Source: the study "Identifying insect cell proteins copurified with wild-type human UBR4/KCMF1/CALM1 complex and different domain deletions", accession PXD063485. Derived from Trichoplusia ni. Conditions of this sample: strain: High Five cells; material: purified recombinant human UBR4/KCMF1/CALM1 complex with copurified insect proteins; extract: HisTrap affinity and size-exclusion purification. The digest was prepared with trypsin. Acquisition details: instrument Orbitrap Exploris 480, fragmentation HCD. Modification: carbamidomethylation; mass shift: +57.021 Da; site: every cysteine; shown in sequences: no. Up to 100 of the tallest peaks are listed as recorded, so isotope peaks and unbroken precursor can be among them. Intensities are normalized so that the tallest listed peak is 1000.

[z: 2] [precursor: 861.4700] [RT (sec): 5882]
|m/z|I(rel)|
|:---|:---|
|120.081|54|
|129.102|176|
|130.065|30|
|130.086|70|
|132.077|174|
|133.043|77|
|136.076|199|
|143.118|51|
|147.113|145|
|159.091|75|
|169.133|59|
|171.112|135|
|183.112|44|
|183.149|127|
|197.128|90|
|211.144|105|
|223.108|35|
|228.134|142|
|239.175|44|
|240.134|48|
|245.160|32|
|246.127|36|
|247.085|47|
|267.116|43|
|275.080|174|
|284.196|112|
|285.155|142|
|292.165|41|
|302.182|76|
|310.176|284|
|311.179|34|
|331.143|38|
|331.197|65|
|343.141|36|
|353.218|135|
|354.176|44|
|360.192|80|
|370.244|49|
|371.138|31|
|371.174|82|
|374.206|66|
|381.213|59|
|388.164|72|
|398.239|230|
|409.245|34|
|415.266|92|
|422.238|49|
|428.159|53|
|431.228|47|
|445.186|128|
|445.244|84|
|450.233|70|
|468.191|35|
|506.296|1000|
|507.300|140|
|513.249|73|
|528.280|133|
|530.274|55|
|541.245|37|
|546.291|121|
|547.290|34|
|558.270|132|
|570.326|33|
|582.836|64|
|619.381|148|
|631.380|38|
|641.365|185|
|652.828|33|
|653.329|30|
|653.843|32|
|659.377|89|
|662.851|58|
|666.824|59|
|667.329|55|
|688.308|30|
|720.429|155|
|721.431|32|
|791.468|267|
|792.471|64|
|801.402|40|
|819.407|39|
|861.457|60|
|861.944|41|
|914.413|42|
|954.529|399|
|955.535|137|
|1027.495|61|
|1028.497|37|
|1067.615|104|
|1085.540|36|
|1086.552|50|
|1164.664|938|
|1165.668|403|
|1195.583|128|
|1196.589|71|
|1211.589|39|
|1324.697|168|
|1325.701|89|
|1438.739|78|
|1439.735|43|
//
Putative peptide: LGLNCPIYATLPVYK
Confidence in the match: high
Competing matches: nothing close
Mods: only the fixed ones
Molecular formula: C81H128N18O21S
Mass error: +1.9 ppm
Backbone bonds with an ion: 13 of 14
Neutral mass: 1720.925 Da
Residues the ladder does not order: L1-G2
Labelled peaks:
129.102,y(1)-18
130.086,y(1)-17
133.043,imm. C(cam)
136.076,imm. Y
143.118,a(2)
147.113,y(1)
169.133,int. PV-28
171.112,b(2)
183.149,int. PI-28
197.128,int. PV
211.144,int. PI
228.134,int. LN
247.085,int. NC-28
275.080,int. NC
284.196,b(3)
285.155,int. GLN
292.165,y(2)-18
310.176,y(2)
311.179,y(2) isotope
360.192,int. PVY
370.244,a(4)
371.174,int. CPI
374.206,int. PIY
381.213,b(4)-17
388.164,int. LNC
398.239,b(4)
409.245,y(3)
445.186,int. GLNC
445.244,int. PIYA
506.296,y(4)
507.300,y(4) isotope
530.274,a(5)
541.245,b(5)-17
546.291,int. PIYAT
547.290,int. PIYAT isotope
558.270,b(5)
582.836,y(10)^2+
619.381,y(5)
653.843,y(11)-18^2+
659.377,int. PIYATL
662.851,y(11)^2+
720.429,y(6)
721.431,y(6) isotope
791.468,y(7)
792.471,y(7) isotope
954.529,y(8)
955.535,y(8) isotope
1067.615,y(9)
1085.540,b(10)-18
1164.664,y(10)
1165.668,y(10) isotope
1324.697,y(11)
1325.701,y(11) isotope
1438.739,y(12)
1439.735,y(12) isotope